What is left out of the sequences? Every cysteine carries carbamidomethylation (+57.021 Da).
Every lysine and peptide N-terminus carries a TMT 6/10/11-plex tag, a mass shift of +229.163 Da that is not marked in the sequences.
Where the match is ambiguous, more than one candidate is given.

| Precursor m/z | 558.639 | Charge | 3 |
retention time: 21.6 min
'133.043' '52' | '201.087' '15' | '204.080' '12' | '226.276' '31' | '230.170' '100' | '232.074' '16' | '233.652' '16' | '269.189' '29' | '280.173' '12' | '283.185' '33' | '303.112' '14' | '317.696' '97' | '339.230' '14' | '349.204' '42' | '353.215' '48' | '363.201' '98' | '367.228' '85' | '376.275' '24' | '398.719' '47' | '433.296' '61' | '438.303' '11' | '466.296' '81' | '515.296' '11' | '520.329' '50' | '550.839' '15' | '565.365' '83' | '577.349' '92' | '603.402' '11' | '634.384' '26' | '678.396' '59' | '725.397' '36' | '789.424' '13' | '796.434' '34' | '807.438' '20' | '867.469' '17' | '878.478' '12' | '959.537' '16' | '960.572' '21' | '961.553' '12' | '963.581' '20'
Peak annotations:
| m/z | ion |
|---|---|
| 376.275 | y1 |
| 433.296 | y2 |
| 520.329 | y3 |
| 577.349 | y4 |
| 678.396 | y5 |
| 807.438 | y6 |
| 878.478 | y7 |
| 367.228 | b1 |
| 466.296 | b2 |
| 233.652 | b2^2+ |
| 565.365 | b3 |
| 283.185 | b3^2+ |
| 725.397 | b4 |
| 363.201 | b4^2+ |
| 796.434 | b5 |
| 398.719 | b5^2+ |
| 867.469 | b6 |
| 280.173 | y4-H2O^2+ |
| 789.424 | y6-H2O |
| 339.230 | a1 |
| 438.303 | a2 |
| 201.087 | int. AE |
| 204.080 | int. CA-CO |
| 232.074 | int. CA |
| 303.112 | int. CAA |
| 133.043 | Imm-C(cam) |
| 230.170 | cleaved tag |
Putative peptide: HVVCAAETGSGK
Conf.: 99%
Mods: only the fixed ones
Molecular formula: C65[13C]8H122N18[15N]2O22S
Theoretical neutral mass: 1672.8972 Da
Source protein: Probable ATP-dependent RNA helicase DDX28 (DDX28, Q9NUL7)
Location: 167-178
Stretches of unproven order: none

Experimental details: The sample originates from Homo sapiens. The sample: strain: SaOS-2; material: osteosarcoma cells; tmt mix: MST4 overexpression and empty vector control, three replicates each. The protease here was trypsin. Precursors were fragmented using HCD; instrument: Orbitrap Fusion.